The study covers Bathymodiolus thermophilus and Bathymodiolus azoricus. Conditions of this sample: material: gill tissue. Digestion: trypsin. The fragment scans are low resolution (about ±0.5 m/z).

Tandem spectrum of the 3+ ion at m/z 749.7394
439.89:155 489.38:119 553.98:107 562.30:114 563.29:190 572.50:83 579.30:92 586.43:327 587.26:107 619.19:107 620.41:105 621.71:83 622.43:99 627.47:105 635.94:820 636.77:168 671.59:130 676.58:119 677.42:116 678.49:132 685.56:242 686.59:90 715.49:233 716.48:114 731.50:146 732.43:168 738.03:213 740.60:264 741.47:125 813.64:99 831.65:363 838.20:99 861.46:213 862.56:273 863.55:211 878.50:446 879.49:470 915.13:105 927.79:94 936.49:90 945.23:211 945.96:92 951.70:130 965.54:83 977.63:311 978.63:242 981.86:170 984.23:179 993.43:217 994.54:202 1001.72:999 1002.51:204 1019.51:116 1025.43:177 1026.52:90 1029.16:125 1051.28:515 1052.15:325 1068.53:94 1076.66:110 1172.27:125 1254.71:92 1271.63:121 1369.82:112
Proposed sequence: EMPPGPPVLRPVVAEVYGPDK 90%
Modified residues: none; Chemical formula: C103H163N25O29S; Intensity explained: 35%; Bond coverage: 8 of 20; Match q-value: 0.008; Observed mass: 2246.196 Da; Peptide ends: one end was not made by the enzyme
Identified fragments: y5 at 579.30 | y6 at 678.49 | y8 at 878.50 | y8++ at 439.89 | y9 at 977.63 | y9++ at 489.38 | y10 at 1076.66 | b11++ at 586.43 | b12++ at 635.94 | b13 at 1369.82 | b13++ at 685.56 | b18++ at 945.23 | b19++ at 993.43 | b20++ at 1051.28 | y5-NH3 at 562.30 | b13-H2O++ at 676.58 | y9 13C at 978.63